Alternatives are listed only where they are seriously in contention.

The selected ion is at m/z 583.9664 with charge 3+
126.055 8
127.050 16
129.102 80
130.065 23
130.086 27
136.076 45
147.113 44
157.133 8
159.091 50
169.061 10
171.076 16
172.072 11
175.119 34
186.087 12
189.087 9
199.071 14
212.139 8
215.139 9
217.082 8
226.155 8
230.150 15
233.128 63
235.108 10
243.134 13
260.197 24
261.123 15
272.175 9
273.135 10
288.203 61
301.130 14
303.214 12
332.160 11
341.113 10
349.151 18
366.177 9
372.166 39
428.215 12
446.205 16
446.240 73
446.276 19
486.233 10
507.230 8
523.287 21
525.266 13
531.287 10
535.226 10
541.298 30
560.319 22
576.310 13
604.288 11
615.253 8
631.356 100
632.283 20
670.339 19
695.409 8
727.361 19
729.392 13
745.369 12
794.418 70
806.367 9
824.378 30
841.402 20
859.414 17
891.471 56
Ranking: {"ESTKLEGNPYANWIK": "almost certain"}
Modifications: none
Formula: C79H120N20O25
Monoisotopic mass: 1748.8733 Da
Mass error: +2.3 ppm
Matched intensity: 74%
Backbone bonds with an ion: 9 of 14
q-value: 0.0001
Protein's organism: Aliivibrio salmonicida
Observed mass: 1748.877 Da
Order taken from the database: E1-S2, T3-G7
Assigned peaks: 129.102 y1-H2O | 130.086 y1-NH3 | 136.076 imm Y | 147.113 y1 | 159.091 imm W | 172.072 int. GN | 186.087 int. AN | 189.087 a2 | 199.071 b2-H2O | 212.139 int. TK-H2O | 215.139 int. LE-CO | 217.082 b2 | 230.150 int. TK | 233.128 int. PY-CO | 235.108 int. YA | 243.134 int. LE | 260.197 y2 | 261.123 int. PY | 273.135 int. NW-CO | 301.130 int. NW | 332.160 int. PYA | 349.151 int. YAN | 372.166 int. ANW | 428.215 b4-H2O | 446.205 int. NPYA | 446.240 y7 2+ | 446.276 y3 | 535.226 int. YANW | 541.298 b5-H2O | 560.319 y4 | 631.356 y5 | 632.283 int. PYANW | 670.339 b6-H2O | 727.361 b7-H2O | 745.369 b7 | 794.418 y6 | 841.402 b8-H2O | 859.414 b8 | 891.471 y7

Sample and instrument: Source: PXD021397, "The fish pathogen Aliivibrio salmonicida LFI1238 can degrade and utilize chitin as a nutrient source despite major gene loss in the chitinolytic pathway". The sample was sourced from Aliivibrio salmonicida LFI1238. Sample conditions: strain: LFI1238; medium: minimal medium with 1% beta-chitin as sole carbon source; time: mid-exponential phase. The protein sample was treated with trypsin for digestion. Fragment spectra were generated by HCD and measured on Q Exactive.